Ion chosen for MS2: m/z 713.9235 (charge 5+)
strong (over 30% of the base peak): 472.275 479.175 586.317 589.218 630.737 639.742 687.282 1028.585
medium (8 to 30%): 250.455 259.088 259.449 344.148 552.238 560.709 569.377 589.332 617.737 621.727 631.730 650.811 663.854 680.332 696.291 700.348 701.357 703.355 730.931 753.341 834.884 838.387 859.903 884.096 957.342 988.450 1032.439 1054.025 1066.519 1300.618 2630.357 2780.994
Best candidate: HM(ox)HFDGTDYGTLLSQQMGMVYALDHDPVENK
ID confidence: 0.90
Mods: oxidation on M2; Intensity explained: 52%; Cleavages seen: 11 of 30; Source protein: Pro-epidermal growth factor (EGF, P01133); Protein positions: 495-525; Observed mass: 3564.581 Da; Order not shown by the fragments: H1-D8, L13-Q16, M17-M19, Y21-A22, L23-H25, P27-K31
Explained peaks:
479.175  b8^2
560.709  b9^2
586.317  y5
589.218  b10^2
630.737  b11-H2O^2
639.742  b11^2
650.811  y11^2
687.282  b12-H2O^2
696.291  b12^2
700.348  y12^2
701.357  y6
859.903  y15^2
957.342  b8
1066.519  y9
1300.618  y11

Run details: Taxon: Homo sapiens. Experimental condition: material: urine; method: MStern blot, Q Exactive, 75 min gradient, DDA. The digest was prepared with trypsin. The experiment used HCD for fragmentation.